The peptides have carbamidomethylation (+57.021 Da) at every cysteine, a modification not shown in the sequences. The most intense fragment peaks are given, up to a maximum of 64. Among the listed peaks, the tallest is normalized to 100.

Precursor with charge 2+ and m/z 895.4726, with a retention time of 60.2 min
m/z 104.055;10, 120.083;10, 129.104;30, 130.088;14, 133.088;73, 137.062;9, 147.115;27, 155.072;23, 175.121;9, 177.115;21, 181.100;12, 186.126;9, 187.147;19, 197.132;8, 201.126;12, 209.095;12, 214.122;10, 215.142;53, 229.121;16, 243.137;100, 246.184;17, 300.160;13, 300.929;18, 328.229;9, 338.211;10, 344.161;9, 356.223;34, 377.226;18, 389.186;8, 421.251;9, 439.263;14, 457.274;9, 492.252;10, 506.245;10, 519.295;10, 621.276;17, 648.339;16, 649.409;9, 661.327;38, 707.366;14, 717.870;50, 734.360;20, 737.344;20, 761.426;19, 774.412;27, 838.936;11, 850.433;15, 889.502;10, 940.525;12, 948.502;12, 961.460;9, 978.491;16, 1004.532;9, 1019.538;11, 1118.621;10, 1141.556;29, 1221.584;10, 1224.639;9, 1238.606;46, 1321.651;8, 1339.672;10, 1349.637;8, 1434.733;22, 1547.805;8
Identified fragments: 104.055 Imm-M | 129.104 y1-H2O | 130.088 y1-NH3 | 147.115 y1 | 181.100 int. T[Dehydrated]P | 197.132 int. LT[Dehydrated] | 215.142 a2 | 243.137 b2 | 246.184 y2 | 328.229 a3 | 338.211 b3-H2O | 356.223 b3 | 377.226 y3 | 389.186 int. PYQ | 439.263 int. ELLT[Dehydrated] | 492.252 y4 | 661.327 y11++ | 717.870 y12++ | 737.344 y6 | 774.412 y13++ | 838.936 y14++ | 850.433 y7 | 940.525 b8 | 961.460 y8-NH3 | 978.491 y8 | 1141.556 y9 | 1221.584 y10-NH3 | 1238.606 y10 | 1321.651 y11 | 1434.733 y12 | 1547.805 y13
Sequence: IELLT[Dehydrated]PYQINMDMVK [90%]
PTMs: dehydration on T5 | Elemental formula: C81H132N18O23S2 | Error: +8.5 ppm | Intensity explained: 60% | Protein: Ornithine carbamoyltransferase (argF, A0AAW8R9Z6) | Protein positions: 247-261 | Protein's organism: Carnobacterium divergens

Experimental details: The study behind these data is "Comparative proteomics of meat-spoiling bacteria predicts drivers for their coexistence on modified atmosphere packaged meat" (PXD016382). Experimental condition: material: bacterial cells; medium: meat simulation medium; time: exponential growth phase. Peptides were generated by digestion with trypsin. These are HCD spectra acquired on Q Exactive HF-X.